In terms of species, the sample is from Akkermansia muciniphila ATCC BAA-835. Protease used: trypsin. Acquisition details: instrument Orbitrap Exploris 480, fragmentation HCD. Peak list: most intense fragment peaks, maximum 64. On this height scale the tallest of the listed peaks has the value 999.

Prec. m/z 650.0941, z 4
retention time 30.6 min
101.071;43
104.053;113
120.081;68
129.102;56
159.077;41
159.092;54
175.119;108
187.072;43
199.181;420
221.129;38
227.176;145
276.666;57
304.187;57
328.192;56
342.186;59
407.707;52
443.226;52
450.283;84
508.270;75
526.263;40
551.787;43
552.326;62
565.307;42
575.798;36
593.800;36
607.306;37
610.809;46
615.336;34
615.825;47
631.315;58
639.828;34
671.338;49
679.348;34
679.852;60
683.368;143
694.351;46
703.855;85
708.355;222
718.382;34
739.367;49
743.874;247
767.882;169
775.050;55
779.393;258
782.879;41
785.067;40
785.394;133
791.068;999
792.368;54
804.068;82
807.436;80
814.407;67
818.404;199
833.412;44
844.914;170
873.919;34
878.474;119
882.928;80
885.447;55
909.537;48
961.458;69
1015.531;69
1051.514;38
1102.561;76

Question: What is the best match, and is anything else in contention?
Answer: LLPLRNAMMAAGQQSHALEDFKR (very high)

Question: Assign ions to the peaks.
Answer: [(791.068, "y21^3"), (199.181, "a2"), (779.393, "y14^2"), (743.874, "y13^2"), (708.355, "y12^2"), (844.914, "y15^2"), (227.176, "b2"), (683.368, "int. PLRNAM"), (878.474, "y7"), (104.053, "imm. M"), (175.119, "y1"), (450.283, "y3"), (807.436, "y6"), (1102.561, "y9"), (508.270, "y8^2"), (1015.531, "y8"), (120.081, "imm. F"), (552.326, "int. PLRNA"), (342.186, "int. RNA"), (671.338, "y11-NH3^2"), (909.537, "b8"), (694.351, "y5"), (101.071, "imm. Q"), (551.787, "y9^2"), (565.307, "y4"), (607.306, "y10-NH3^2")]

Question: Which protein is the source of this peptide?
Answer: Tetratricopeptide repeat protein (Amuc_0965, B2UQR2), residues 456 to 478.

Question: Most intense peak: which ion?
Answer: m/z 791.068 represents y21^3, namely the last 21 residues (PLRNAMMAAGQQSHALEDFKR), charge 3+.

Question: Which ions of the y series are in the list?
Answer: y1, y3, y4, y5, y6, y7, y8, y9, y12, y13, y14, y15 and y21.